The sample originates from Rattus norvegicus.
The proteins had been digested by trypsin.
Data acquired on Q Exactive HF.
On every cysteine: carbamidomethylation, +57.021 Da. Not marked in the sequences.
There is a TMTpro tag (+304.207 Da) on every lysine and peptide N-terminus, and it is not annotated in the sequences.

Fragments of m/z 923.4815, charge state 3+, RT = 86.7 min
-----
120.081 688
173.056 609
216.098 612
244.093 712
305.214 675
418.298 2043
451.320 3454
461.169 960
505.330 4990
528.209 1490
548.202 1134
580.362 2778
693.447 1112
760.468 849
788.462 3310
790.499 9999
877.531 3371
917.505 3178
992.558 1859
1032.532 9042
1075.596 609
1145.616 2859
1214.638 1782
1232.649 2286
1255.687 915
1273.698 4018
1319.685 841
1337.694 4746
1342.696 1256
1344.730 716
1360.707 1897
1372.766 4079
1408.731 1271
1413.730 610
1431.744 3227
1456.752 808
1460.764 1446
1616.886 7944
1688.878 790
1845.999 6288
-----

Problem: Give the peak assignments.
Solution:
790.499  y(4)
1032.532  b(6)
505.330  b(2)
1337.694  y(9)
1273.698  y(9)-CH4SO
451.320  y(1)
877.531  y(5)
788.462  b(4)
1431.744  b(10)
917.505  b(5)
1145.616  b(7)
580.362  y(2)
1232.649  b(8)
418.298  b(1)
1360.707  b(9)
992.558  y(6)
1214.638  b(8)-H2O
528.209  internal PWED
1408.731  y(10)
1342.696  b(9)-H2O
548.202  internal PTM(ox)DS
693.447  y(3)
461.169  internal PTM(ox)D
760.468  a(4)
1319.685  y(9)-H2O
1344.730  y(10)-CH4SO
305.214  whole tag
216.098  internal SQ
1413.730  b(10)-H2O
1075.596  y(7)-CH4SO

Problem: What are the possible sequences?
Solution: LSPWEDLSQAPTM(ox)DSPLEK (99%)

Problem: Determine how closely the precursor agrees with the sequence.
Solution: The error is -0.3 ppm, given a calculated m/z of 923.4818.

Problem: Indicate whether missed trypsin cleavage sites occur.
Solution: Zero missed sites.

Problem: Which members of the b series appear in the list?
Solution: b1, b2, b4, b5, b6, b7, b8, b9 and b10.